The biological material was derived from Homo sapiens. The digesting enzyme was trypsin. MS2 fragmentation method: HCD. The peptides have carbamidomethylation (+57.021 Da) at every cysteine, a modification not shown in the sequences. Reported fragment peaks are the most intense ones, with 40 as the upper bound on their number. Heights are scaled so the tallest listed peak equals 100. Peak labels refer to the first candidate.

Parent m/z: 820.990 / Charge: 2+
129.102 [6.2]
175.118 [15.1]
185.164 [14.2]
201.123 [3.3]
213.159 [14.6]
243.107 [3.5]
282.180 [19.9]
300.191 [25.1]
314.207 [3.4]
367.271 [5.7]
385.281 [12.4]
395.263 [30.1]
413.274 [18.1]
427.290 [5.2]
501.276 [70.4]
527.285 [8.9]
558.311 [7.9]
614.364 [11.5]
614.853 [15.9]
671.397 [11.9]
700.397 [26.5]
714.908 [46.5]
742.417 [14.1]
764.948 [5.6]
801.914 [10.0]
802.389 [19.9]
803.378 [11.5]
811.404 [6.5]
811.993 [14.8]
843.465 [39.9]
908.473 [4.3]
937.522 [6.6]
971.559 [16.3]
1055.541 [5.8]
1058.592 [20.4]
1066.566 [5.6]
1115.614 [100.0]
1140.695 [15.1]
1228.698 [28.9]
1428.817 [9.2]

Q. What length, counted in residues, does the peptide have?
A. Length: 15 residues.

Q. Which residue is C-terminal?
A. Arginine [R].

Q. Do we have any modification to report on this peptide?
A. No, none to report.

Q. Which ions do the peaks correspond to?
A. [(175.12, "y1 +R"), (501.28, "y4 +PTQ"), (614.36, "y5 +I"), (742.42, "y6 +Q"), (843.47, "y7 +T"), (971.56, "y8 +K"), (1058.59, "y9 +S"), (1115.61, "y10 +G"), (558.31, "y10 2+"), (1228.70, "y11 +I"), (614.85, "y11 2+"), (671.40, "y12 2+ +L"), (1428.82, "y13 +S"), (714.91, "y13 2+"), (213.16, "b2 +LV"), (300.19, "b3 +S"), (413.27, "b4 +L"), (1140.70, "b11"), (282.18, "b3-H2O"), (395.26, "b4-H2O"), (185.16, "a2"), (385.28, "a4"), (201.12, "int. SL"), (314.21, "int. SLI")]

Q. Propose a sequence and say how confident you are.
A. LVSLIGSKTQIPTQR
Conf.: 99%